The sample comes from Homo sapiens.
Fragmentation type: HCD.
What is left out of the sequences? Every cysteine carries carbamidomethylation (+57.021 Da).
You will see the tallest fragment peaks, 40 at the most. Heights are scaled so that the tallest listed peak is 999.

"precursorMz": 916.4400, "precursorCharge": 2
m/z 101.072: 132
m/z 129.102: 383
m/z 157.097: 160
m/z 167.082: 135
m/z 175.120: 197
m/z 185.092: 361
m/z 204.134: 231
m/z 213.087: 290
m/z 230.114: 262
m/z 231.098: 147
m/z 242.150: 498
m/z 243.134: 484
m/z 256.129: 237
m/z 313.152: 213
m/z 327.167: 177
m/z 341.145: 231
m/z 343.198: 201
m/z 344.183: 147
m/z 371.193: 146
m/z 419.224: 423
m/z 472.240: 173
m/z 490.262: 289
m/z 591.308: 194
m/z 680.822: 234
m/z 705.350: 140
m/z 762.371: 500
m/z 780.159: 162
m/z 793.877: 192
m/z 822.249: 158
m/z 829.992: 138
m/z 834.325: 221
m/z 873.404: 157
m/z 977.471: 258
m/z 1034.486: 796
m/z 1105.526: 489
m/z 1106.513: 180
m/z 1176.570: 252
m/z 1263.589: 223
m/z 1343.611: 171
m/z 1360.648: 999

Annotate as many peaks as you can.
- y15, 1360.648
- y11, 1034.486
- y8, 762.371
- b3, 242.150
- y12, 1105.526
- internal LE, 243.134
- y4, 419.224
- y1-H2O, 129.102
- internal PS, 185.092
- internal ET-H2O, 213.087
- y5, 490.262
- internal SAA, 230.114
- y10, 977.471
- y13, 1176.570
- internal PSA, 256.129
- y15²⁺, 680.822
- y2, 204.134
- y14, 1263.589
- a4, 343.198
- y6, 591.308
- internal PSAA, 327.167
- b5, 472.240
- y15-NH3, 1343.611
- internal PS-CO, 157.097
- y9-NH3, 873.404
- internal ET, 231.098
- internal LET, 344.183
- b4, 371.193
- y7, 705.350
- internal PS-H2O, 167.082
- a2, 101.072

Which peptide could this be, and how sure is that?
GALETPSAAGSQGNTASQGK
Match probability: 0.99

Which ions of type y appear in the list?
y2, y4, y5, y6, y7, y8, y10, y11, y12, y13, y14 and y15.

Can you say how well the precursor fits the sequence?
Against the calculated m/z of 916.4427, the error is -2.9 ppm.